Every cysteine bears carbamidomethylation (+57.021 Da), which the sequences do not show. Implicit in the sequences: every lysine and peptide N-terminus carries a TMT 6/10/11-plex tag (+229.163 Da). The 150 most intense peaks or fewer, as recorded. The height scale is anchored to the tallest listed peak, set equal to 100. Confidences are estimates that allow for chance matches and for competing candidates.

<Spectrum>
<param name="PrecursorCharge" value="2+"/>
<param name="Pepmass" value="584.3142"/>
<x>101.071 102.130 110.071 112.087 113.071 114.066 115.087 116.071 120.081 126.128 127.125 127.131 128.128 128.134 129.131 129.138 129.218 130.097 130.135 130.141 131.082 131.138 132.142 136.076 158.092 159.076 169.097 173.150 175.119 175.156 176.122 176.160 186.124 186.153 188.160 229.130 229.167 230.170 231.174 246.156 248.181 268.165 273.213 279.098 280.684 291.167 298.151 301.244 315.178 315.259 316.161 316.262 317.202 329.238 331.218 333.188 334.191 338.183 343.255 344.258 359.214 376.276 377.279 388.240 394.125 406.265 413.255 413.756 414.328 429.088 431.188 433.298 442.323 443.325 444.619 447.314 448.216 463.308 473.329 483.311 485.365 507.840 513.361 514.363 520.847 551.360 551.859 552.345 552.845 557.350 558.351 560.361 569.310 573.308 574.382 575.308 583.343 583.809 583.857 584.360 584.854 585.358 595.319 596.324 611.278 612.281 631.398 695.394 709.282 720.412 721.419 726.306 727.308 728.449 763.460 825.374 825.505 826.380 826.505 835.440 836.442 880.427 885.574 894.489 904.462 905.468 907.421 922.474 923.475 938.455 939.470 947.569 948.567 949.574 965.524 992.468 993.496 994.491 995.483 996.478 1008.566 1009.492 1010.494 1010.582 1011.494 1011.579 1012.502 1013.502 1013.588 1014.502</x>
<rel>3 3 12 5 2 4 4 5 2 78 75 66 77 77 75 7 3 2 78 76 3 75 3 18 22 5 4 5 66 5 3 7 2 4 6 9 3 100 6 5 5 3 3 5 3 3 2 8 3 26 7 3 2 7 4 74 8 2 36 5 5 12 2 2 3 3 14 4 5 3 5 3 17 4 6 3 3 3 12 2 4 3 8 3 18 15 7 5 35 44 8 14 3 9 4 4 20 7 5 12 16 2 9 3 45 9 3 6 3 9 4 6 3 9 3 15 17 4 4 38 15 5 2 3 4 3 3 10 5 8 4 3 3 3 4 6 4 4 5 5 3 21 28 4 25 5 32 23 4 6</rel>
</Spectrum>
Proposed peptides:
1. LVDYDSAR [99%]
Modified residues: only the fixed ones | Theoretical neutral mass: 1166.6134 Da | Precursor error: +0.3 ppm | Explained intensity: 68% | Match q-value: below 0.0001 | Residues the ladder does not order: none
Labelled peaks: 112.087 Imm-R-NH3, 126.128 reporter ion, 127.125 reporter ion, 127.131 reporter ion, 128.128 reporter ion, 128.134 reporter ion, 129.131 reporter ion, 129.138 reporter ion, 130.135 reporter ion, 130.141 reporter ion, 131.082 int SA-CO, 131.138 reporter ion, 132.142 reporter ion iso1, 136.076 Imm-Y, 158.092 y1-NH3, 159.076 int SA, 175.119 y1, 176.122 y1 iso1, 229.130 y2-NH3, 230.170 intact tag, 231.174 intact tag iso1, 246.156 y2, 279.098 int DY, 315.178 y3-H2O, 315.259 a1, 316.161 y3-NH3, 316.262 a1 iso1, 333.188 y3, 334.191 y3 iso1, 343.255 b1, 344.258 b1 iso1, 394.125 int DYD, 414.328 a2, 431.188 y4-NH3, 442.323 b2, 443.325 b2 iso1, 448.216 y4, 557.350 b3, 558.351 b3 iso1, 575.308 prec-H2O^2, 611.278 y5, 612.281 y5 iso1, 709.282 y6-NH3, 720.412 b4, 721.419 b4 iso1, 726.306 y6, 727.308 y6 iso1, 825.374 y7, 826.380 y7 iso1, 835.440 b5, 836.442 b5 iso1, 904.462 b6-H2O, 905.468 b6-H2O iso1, 922.474 b6, 923.475 b6 iso1

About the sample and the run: The sample was sourced from Rattus norvegicus. RIPA lysis, TCEP reduction, iodoacetamide alkylation, methanol/chloroform precipitation, trypsin/LysC digestion, TMT10plex labelling and pooling, TiO2 phosphopeptide enrichment; nano RP-LC MS/MS on an LTQ Orbitrap Elite with C18 PepMap columns. The sample was digested using trypsin. What were the spectra measured on? LTQ Orbitrap Elite.